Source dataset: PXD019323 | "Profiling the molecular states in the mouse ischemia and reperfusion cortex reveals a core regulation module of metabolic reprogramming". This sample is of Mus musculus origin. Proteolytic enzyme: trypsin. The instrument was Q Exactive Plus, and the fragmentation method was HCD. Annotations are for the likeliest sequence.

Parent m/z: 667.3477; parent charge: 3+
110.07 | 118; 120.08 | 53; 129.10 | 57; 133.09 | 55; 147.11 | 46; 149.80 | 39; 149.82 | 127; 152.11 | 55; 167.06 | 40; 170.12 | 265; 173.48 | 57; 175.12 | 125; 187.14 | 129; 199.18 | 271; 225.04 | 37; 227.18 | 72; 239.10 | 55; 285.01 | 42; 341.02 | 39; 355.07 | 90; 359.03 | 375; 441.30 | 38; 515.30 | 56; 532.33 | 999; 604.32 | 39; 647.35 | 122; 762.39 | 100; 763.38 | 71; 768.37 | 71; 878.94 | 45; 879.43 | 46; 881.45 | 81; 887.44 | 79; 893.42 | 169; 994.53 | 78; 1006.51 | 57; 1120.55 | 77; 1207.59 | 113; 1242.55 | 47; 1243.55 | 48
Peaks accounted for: 175.12 [y1 +R] | 532.33 [y4 +PFI] | 647.35 [y5 +D] | 762.39 [y6 +D] | 893.42 [y7 +M] | 1006.51 [y8 +I] | 1120.55 [y9 +N] | 1207.59 [y10 +S] | 887.44 [y14^2+] | 227.18 [b2 +IL] | 441.30 [b3 +K(hib)] | 994.53 [b8] | 515.30 [y4-NH3] | 199.18 [a2] | 110.07 [imm. H] | 120.08 [imm. F]
Candidates:
1. ILK(hib)TNHSNIMDDPFIR - 0.90
Calculated monoisotopic mass: 1999.0197 Da | Precursor mass error: +0.8 ppm | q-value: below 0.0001 | Species: Mus musculus